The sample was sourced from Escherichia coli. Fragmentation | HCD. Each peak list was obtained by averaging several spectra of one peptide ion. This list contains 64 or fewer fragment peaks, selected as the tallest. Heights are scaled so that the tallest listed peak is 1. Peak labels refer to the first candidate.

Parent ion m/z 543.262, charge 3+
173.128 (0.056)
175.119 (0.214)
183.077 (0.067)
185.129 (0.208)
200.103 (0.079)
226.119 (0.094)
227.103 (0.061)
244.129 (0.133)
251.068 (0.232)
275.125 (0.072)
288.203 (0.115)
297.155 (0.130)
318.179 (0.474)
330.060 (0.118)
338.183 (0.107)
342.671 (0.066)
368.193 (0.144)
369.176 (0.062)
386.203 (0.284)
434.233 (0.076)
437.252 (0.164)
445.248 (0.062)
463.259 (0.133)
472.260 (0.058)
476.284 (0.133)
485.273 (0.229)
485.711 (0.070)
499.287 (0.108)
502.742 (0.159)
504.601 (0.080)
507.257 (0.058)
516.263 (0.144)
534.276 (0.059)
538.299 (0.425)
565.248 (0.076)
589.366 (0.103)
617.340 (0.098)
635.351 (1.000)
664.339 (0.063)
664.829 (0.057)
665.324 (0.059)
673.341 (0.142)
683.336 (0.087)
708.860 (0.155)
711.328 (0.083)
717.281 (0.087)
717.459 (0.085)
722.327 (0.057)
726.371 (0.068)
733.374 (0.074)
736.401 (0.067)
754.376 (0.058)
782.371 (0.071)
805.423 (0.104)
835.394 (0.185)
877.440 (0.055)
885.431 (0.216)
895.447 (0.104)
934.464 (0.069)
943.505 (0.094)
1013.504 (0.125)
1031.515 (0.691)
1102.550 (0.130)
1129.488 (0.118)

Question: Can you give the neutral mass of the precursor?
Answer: 1626.764 Da, from (m/z − 1.00728) × 3.

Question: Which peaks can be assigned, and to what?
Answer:
175.119,y1 +R
338.183,y2 +Y
437.252,y3 +V
538.299,y4 +T
635.351,y5 +P
318.179,y5++
736.401,y6 +T
1129.488,y9 +PES[Phospho]
565.248,y9++
722.327,y12++ +DKA
185.129,b2 +LA
499.287,b5 +DKA
617.340,y5-H2O
805.423,y7-H3PO4
934.464,y8-H3PO4
1031.515,y9-H3PO4
516.263,y9-H3PO4++
1102.550,y10-H3PO4
673.341,y12-H3PO4++
708.860,y13-H3PO4++
895.447,b9-H3PO4
227.103,int(PE)
244.129,int(DK)
386.203,int(ADKA)

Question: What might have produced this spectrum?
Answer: LADKAPES[Phospho]TPTVYR
Probability: 90%
Other possibilities: LADKAPEST[Phospho]PTVYR [5%]
The peaks do not settle the modification site.